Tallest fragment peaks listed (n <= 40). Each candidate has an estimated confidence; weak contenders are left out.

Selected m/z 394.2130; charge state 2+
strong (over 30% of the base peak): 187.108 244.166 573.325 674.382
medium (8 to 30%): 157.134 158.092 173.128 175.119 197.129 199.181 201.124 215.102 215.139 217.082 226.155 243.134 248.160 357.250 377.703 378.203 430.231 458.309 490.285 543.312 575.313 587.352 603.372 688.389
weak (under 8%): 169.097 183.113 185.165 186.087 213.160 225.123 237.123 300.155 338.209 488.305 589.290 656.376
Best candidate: DVSELPK
Estimated confidence: 85%
Modifications: none; Monoisotopic mass: 786.4123 Da; Precursor mass error: -1.1 ppm; Share of listed intensity explained: 50%; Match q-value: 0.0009; Protein: Adenylosuccinate synthetase (purA, O67321); Protein's organism: Aquifex aeolicus; Precursor neutral mass: 786.411 Da
Fragment annotation:
187.108: a2
215.102: b2
215.139: int EL-CO
217.082: int SE
225.123: int EL-H2O
226.155: y2-H2O
243.134: int EL
244.166: y2
357.250: y3
573.325: y5

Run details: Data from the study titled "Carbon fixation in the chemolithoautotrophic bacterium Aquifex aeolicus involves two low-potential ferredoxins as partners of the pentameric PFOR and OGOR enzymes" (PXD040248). The sample material stems from Aquifex aeolicus. Sample details: strain: VF5; material: cells; medium: SME mineral medium with H2/CO2 and thiosulfate; time: late exponential phase; extract: soluble fraction. The protein sample was treated with trypsin for digestion. Note that the data were acquired on Q Exactive with HCD fragmentation.